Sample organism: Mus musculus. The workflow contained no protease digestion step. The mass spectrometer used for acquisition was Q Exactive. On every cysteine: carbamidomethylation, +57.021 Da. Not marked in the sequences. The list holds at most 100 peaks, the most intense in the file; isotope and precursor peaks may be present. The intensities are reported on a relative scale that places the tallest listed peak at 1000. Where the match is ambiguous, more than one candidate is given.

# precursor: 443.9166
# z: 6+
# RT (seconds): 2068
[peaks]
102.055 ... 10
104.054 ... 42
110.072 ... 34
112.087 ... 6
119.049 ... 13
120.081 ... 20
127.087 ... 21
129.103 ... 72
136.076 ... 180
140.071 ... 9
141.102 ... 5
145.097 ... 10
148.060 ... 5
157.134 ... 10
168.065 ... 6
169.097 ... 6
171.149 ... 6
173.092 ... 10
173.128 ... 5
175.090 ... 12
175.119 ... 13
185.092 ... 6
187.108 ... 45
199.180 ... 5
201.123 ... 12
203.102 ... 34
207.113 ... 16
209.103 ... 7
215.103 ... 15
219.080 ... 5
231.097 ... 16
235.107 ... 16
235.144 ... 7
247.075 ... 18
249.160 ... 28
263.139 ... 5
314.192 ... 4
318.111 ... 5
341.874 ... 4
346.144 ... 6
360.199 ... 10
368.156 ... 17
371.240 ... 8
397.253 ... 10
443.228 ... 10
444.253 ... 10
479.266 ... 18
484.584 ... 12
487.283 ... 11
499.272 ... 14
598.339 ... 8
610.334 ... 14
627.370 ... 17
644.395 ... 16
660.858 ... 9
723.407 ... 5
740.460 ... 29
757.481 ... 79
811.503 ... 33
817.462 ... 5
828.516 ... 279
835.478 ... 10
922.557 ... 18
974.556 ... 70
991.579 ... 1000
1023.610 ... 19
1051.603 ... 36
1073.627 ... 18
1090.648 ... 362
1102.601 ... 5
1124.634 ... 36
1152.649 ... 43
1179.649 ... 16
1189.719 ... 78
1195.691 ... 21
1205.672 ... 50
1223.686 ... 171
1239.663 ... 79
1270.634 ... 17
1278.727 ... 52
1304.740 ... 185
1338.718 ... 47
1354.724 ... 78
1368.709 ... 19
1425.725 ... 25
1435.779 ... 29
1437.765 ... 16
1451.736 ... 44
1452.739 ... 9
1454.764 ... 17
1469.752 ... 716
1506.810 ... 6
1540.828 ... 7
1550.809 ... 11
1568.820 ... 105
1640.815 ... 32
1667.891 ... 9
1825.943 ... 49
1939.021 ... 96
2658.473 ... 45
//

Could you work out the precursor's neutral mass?
Using (m/z − 1.00728) × 6, the mass is 2657.456 Da.

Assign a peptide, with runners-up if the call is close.
#1 TEHAKRKTVTAMDVVYALKRQGR 0.99

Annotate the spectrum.
102.06 (E immonium), 104.05 (M immonium), 110.07 (H immonium), 112.09 (R-NH3 immonium), 136.08 (Y immonium), 145.10 (int. TA-CO), 173.09 (int. TA), 173.13 (int. TV-CO), 175.12 (y1), 187.11 (int. DV-CO), 201.12 (int. TV), 203.10 (a2), 207.11 (int. YA-CO), 209.10 (int. HA), 215.10 (int. DV), 219.08 (int. MD-CO), 231.10 (b2), 235.11 (int. YA), 235.14 (int. VY-CO), 247.08 (int. MD), 263.14 (int. VY), 318.11 (int. AMD), 346.14 (int. MDV), 360.20 (y3), 368.16 (b3), 479.27 (y12³⁺), 499.27 (y4-NH3), 627.37 (y5-NH3), 644.40 (y5), 757.48 (y6), 828.52 (y7), 974.56 (y8-NH3), 991.58 (y8), 1023.61 (a9), 1051.60 (b9), 1073.63 (y9-NH3), 1090.65 (y9), 1152.65 (b10), 1189.72 (y10), 1195.69 (a11), 1205.67 (b11-H2O), 1223.69 (b11), 1304.74 (y11), 1354.72 (b12), 1435.78 (y12), 1451.74 (b13-H2O), 1452.74 (b13-H2O+i), 1469.75 (b13), 1506.81 (y13), 1540.83 (a14), 1550.81 (b14-H2O), 1568.82 (b14), 1667.89 (b15), 2658.47 (prec)

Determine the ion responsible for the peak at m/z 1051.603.
Peak at m/z 1051.603, assigned b9: the first 9 residues (TEHAKRKTV), charge 1+.

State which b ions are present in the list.
b2, b3, b9, b10, b11, b12, b13, b14 and b15.